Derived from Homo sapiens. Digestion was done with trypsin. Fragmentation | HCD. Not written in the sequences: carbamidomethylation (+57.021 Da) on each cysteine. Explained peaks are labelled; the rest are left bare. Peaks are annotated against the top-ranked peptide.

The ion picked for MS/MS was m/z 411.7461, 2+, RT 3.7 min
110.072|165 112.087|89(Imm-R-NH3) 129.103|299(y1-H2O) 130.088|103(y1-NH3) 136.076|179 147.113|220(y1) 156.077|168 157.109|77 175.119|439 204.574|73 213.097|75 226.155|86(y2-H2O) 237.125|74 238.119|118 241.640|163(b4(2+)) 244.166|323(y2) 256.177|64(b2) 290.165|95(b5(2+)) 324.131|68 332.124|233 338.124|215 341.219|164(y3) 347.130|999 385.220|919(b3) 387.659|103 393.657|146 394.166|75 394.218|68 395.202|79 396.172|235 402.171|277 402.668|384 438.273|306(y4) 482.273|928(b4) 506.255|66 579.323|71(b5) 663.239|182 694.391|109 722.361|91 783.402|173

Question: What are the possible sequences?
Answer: RVEPPPK
Conf.: secure, 99%
Competing matches: -